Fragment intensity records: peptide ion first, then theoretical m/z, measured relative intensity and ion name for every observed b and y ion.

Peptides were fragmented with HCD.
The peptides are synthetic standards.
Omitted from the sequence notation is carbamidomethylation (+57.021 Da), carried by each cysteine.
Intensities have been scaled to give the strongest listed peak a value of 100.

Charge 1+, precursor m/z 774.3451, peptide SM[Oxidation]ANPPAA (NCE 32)
235.075: 6 (b2);
258.145: 10 (y3);
306.112: 3 (b3);
355.198: 100 (y4);
420.155: 5 (b4);
469.241: 2 (y5);
517.208: 3 (b5);
685.297: 2 (b7)

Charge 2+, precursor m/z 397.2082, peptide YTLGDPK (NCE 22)
147.113: 3 (y1);
244.166: 100 (y2);
265.118: 31 (b2);
416.214: 11 (y4);
435.224: 1 (b4);
529.298: 58 (y5);
550.251: 19 (b5);
630.346: 27 (y6)

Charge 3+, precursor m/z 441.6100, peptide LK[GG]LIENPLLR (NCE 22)
175.119: 4 (y1);
249.674: 73 (y4++);
288.203: 19 (y2);
291.702: 2 (b4++);
306.695: 11 (y5++);
356.229: 14 (b2);
401.287: 18 (y3);
413.245: 7 (b6++);
461.771: 2 (b7++);
469.313: 14 (b3);
498.340: 100 (y4);
582.397: 28 (b4);
605.369: 2 (y9++);
612.383: 18 (y5);
711.440: 34 (b5);
741.425: 5 (y6);
825.483: 26 (b6)

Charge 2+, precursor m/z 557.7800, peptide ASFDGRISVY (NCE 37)
159.076: 25 (b2);
182.081: 66 (y1);
281.150: 9 (y2);
421.172: 2 (b4);
634.294: 18 (b6);
637.367: 3 (y5);
694.388: 83 (y6);
809.415: 100 (y7);
834.410: 37 (b8);
933.479: 11 (b9);
956.484: 54 (y8);
1043.516: 18 (y9)

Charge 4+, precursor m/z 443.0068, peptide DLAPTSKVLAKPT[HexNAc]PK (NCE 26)
147.113: 10 (y1);
229.118: 76 (b2);
244.166: 19 (y2);
300.155: 11 (b3);
323.176: 5 (y4++);
458.273: 2 (y11+++);
463.271: 6 (b9++);
490.624: 78 (y12+++);
514.303: 100 (y13+++);
636.382: 5 (y10++);
645.345: 9 (y4);
686.906: 15 (y11++);
735.432: 7 (y12++);
925.535: 2 (b9)

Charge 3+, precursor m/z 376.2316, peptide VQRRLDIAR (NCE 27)
175.119: 20 (y1);
228.134: 2 (b2);
246.156: 7 (y2);
270.672: 11 (b4++);
294.179: 1 (y5++);
327.214: 2 (b5++);
359.240: 44 (y3);
372.230: 7 (y6++);
384.235: 2 (b3);
384.727: 100 (b6++);
441.269: 10 (b7++);
450.280: 4 (y7++);
474.267: 13 (y4);
476.788: 22 (b8++);
514.310: 2 (y8++);
587.351: 8 (y5)